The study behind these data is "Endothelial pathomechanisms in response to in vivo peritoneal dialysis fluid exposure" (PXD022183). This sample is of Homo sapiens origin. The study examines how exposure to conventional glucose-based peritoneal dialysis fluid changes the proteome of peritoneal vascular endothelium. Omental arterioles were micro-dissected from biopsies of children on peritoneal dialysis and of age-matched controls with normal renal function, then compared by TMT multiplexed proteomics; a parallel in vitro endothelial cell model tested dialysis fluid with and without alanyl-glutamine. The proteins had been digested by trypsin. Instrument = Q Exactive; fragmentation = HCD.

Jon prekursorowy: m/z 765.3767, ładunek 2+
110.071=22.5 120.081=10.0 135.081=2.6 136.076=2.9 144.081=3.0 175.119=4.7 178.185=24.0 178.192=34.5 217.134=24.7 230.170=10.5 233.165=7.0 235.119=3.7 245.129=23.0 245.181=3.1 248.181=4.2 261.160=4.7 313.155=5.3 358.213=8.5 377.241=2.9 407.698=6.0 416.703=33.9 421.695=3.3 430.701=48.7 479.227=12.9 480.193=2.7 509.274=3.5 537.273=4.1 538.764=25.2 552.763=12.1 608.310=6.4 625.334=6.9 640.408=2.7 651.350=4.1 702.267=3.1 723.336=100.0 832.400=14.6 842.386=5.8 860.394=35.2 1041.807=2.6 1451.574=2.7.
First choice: [TMT6plex]-FC[Carbamidomethyl]ADHPFLFF
Reliability: 99%
Mods: a TMT 6/10/11-plex tag on the N-terminus and carbamidomethylation on C2
Calculated monoisotopic mass: 1528.7376 Da
Share of listed intensity explained: 69%
Backbone bonds with an ion: 8 of 9
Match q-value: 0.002
Stretches of unproven order: none
Assigned peaks: 110.07 H immonium, 120.08 F immonium, 217.13 int. PF-CO, 230.17 cleaved tag, 233.17 int. FL-CO, 235.12 int. HP, 245.13 int. PF, 261.16 int. FL, 313.16 y2, 358.21 int. PFL, 377.24 b1, 421.70 b5-H2O++, 430.70 b5++, 479.23 b6++, 509.27 a2, 537.27 b2, 552.76 b7++, 608.31 b3, 723.34 b4, 832.40 a5, 842.39 b5-H2O, 860.39 b5